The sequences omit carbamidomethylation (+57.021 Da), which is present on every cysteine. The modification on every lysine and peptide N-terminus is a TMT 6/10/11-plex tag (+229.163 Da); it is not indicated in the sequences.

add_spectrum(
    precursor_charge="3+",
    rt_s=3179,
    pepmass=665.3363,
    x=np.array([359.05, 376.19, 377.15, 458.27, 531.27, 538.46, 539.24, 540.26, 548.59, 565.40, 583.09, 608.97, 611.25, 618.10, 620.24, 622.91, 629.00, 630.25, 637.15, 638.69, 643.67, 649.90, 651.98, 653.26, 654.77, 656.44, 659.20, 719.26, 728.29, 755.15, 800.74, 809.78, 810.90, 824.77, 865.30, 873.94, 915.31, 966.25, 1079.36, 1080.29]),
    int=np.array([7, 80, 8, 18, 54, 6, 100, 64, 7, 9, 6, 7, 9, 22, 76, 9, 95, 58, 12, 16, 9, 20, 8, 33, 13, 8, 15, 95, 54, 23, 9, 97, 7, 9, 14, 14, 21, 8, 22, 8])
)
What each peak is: 376.19 y1 | 539.24 y2 | 915.31 y5 | 458.27 y5^2+ | 565.40 y7^2+ | 865.30 b6 | 966.25 b7 | 1079.36 b8 | 620.24 b9^2+ | 728.29 b11^2+ | 809.78 b12^2+ | 359.05 y1-NH3 | 618.10 b4-NH3 | 531.27 b8-H2O^2+ | 611.25 b9-H2O^2+ | 654.77 b10-H2O^2+ | 800.74 b12-H2O^2+ | 719.26 b11-H2O^2+ or b5-NH3 | 659.20 prec-H2O^3+ | 377.15 y1 M+1 | 1080.29 b8 M+1
First choice: GFSNTETLCSEYK
Confidence: 0.99
Also possible: none
Formula: C81[13C]8H138N18[15N]2O29S | Intensity explained: 64% | Bond coverage: 6 of 12 | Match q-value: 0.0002 | Organism: Mus musculus | Observed mass: 1992.987 Da

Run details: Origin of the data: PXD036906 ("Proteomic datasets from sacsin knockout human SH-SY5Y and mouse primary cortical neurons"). This sample is of Mus musculus origin. Cleaved with trypsin. The peptide ions were fragmented by CID. Low-resolution MS/MS; allow 0.5 m/z on fragment masses.